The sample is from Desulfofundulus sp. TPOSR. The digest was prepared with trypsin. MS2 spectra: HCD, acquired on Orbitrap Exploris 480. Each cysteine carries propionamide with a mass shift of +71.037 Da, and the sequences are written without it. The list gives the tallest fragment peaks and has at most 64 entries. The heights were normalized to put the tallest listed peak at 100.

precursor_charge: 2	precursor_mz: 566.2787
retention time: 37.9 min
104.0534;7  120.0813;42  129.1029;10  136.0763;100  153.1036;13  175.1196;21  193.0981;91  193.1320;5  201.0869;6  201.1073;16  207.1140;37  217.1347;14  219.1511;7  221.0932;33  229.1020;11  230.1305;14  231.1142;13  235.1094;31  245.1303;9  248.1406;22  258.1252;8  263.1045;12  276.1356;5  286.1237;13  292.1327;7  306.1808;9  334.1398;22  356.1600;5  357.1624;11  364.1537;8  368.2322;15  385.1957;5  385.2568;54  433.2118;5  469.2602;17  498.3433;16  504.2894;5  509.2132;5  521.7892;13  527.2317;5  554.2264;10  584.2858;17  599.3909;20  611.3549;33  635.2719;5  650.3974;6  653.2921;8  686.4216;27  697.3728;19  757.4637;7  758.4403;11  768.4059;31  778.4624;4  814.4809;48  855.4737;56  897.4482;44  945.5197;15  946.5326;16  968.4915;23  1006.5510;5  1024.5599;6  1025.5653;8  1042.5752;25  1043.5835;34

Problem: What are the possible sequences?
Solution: YAEALDFFR
Probability: 0.99

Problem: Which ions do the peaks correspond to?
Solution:
120.0813,imm(F)
136.0763,imm(Y)
175.1196,y1
207.1140,a2
235.1094,b2
364.1537,b3
469.2602,y3
584.2858,y4
697.3728,y5
768.4059,y6
897.4482,y7
968.4915,y8
Another precursor seems to contribute: GYADFVPMGASTIPLR, 3+, precursor 565.63. Ions: b2 221.0932, b3 292.1327, y3 385.2568, y4 498.3433, b5 554.2264, y5 599.3909, y6 686.4216, y7 757.4637, y8 814.4809, y9 945.5197, y10 1042.5752